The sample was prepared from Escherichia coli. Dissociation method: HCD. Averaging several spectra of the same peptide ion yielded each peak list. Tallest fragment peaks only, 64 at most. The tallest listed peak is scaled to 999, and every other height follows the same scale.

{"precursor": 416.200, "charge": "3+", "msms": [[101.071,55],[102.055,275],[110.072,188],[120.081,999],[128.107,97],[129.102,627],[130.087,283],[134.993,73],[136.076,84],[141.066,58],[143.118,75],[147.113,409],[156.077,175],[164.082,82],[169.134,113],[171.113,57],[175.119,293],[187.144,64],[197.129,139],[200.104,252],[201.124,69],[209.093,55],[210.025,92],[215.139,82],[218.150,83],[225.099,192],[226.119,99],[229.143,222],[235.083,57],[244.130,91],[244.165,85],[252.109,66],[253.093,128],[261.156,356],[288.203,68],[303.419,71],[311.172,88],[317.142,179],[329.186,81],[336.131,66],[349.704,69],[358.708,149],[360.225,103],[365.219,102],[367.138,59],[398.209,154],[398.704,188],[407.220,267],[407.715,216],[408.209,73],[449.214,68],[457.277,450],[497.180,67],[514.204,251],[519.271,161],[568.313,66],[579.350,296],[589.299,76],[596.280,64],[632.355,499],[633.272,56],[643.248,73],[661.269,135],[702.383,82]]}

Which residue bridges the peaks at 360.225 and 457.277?
A gap of 97.052 fits proline (P), residue mass 97.053.

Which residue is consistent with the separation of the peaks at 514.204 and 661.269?
The separation is 147.065, consistent with phenylalanine (F) at residue mass 147.068.

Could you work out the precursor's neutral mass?
Neutral mass: 1245.578 Da; formula: (m/z − 1.00728) × 3.

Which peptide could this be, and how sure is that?
FNHDFEPVNK (99%)

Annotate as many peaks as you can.
120.081 (imm(F)), 129.102 (y1-H2O), 457.277 (y4), 147.113 (y1), 261.156 (y2), 130.087 (y1-NH3), 102.055 (imm(E)), 514.204 (b4), 229.143 (y4²⁺), 110.072 (imm(H)), 661.269 (b5), 360.225 (y3), 244.130 (y2-NH3), 311.172 (internal PVN), 497.180 (b4-NH3), 568.313 (y5-H2O), 367.138 (internal NHD), 633.272 (a5)

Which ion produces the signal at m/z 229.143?
That peak, m/z 229.143, is y4²⁺: the last 4 residues (PVNK), charge 2+.

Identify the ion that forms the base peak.
m/z 120.081, ion imm(F), the immonium ion of phenylalanine.